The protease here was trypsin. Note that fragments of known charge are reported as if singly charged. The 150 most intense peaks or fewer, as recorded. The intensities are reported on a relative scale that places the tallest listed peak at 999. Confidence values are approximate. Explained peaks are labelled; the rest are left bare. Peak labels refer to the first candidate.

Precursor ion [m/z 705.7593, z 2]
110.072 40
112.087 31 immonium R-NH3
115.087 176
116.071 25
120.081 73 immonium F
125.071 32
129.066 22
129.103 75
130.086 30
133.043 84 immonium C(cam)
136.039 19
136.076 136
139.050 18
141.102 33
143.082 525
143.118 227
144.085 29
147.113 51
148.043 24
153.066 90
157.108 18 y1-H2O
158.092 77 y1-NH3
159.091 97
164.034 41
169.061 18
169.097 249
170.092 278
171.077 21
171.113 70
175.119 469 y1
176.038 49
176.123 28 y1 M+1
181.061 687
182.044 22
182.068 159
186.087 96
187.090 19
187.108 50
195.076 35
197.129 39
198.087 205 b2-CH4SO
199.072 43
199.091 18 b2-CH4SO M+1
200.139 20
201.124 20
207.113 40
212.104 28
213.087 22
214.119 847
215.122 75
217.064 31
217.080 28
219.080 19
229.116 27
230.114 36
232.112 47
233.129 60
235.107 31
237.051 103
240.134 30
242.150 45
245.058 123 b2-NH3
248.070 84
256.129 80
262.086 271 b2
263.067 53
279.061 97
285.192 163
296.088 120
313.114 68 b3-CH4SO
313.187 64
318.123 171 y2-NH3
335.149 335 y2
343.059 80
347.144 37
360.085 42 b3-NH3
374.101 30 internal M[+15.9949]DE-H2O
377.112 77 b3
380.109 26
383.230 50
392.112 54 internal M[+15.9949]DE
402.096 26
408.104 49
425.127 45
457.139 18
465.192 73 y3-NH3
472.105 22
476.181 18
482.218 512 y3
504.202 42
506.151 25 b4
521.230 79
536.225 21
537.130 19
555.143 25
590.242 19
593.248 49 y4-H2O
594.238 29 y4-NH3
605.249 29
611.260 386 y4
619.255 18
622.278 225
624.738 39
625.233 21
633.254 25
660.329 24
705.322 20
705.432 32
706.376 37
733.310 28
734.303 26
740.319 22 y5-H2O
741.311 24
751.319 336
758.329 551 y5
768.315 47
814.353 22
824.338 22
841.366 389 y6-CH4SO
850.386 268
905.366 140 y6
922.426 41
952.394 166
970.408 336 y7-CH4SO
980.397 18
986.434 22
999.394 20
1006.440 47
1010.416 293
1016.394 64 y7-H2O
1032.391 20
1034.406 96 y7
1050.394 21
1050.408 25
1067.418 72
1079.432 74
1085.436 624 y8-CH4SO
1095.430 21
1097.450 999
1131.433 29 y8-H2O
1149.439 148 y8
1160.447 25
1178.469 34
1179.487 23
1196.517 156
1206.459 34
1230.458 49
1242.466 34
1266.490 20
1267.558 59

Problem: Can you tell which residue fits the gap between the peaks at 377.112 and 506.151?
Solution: Spacing 129.039 -> glutamate (E), residue mass 129.043.

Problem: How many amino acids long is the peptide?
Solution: The peptide is 10 residues long.

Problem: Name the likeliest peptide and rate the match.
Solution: NM[+15.9949]DEM[+15.9949]FEFC[+57.0215]R 99%

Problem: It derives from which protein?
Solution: Protein disulfide-isomerase A5 isoform X1 (LOC118263327, A0A9R0EGA2, Spodoptera frugiperda), residues 625 to 634.

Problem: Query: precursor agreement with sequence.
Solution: -0.7 ppm, based on a calculated m/z of 705.7598.

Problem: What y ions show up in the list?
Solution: y1, y2, y3, y4, y5, y6, y7 and y8.

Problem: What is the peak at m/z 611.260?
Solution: m/z 611.260: y4, the last 4 residues (EFCR), charge 1+.